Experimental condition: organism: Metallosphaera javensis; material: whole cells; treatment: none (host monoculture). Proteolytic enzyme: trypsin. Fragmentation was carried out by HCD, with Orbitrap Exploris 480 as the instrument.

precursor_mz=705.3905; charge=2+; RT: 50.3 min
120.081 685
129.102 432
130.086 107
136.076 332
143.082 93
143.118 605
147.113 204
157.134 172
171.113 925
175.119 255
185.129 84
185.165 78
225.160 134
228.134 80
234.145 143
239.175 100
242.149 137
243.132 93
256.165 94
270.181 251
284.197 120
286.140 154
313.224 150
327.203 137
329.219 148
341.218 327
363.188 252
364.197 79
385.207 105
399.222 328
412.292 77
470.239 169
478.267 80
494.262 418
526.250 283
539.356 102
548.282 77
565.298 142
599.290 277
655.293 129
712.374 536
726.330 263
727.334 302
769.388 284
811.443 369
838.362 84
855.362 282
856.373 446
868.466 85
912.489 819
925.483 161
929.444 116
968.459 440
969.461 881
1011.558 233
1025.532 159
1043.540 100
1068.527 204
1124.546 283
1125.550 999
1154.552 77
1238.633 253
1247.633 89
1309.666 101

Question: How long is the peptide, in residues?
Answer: The peptide is 13 residues long.

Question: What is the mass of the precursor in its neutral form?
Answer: (m/z − 1.00728) × 2 = 1408.766 Da.

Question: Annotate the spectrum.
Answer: 175.119 -> y1; 599.290 -> y5; 712.374 -> y6; 811.443 -> y7; 912.489 -> y8; 171.113 -> b2; 284.197 -> b3; 399.222 -> b4; 143.118 -> a2; 286.140 -> internal GLD; 385.207 -> internal GLDV

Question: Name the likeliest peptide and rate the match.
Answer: LGLDVTVLEASHR
How sure: very strong